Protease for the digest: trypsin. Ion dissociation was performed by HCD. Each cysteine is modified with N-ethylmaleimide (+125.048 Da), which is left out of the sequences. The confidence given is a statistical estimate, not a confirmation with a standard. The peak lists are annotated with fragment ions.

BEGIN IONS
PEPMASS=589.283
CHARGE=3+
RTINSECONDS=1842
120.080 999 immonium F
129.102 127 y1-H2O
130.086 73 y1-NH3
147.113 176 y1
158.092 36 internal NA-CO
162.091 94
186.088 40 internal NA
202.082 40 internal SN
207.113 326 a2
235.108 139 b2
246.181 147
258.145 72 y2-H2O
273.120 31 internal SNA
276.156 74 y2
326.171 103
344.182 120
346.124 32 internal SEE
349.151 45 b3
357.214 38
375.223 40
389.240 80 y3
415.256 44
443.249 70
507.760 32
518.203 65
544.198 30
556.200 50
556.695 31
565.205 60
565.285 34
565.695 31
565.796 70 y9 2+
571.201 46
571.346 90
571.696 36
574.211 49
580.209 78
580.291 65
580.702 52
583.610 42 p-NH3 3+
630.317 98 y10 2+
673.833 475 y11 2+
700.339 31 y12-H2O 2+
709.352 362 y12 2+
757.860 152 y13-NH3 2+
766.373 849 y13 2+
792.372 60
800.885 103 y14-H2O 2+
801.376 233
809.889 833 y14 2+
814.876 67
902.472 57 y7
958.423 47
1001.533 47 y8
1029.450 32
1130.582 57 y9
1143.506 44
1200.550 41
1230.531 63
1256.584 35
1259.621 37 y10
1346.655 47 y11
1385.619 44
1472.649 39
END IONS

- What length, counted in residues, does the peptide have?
  Its length is 15 residues.

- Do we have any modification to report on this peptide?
  No modification to report.

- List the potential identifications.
  1. FSNASEEVNRQDLEK - 0.99

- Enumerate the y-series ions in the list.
  y1, y2, y3, y7, y8, y9, y10, y11, y12, y13 and y14.

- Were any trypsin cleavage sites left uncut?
  Yes, 1; the enzyme did not cut after R10.

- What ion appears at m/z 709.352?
  The m/z 709.352 peak is y12 2+, meaning the last 12 residues (ASEEVNRQDLEK), charge 2+.

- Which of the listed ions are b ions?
  b2 and b3.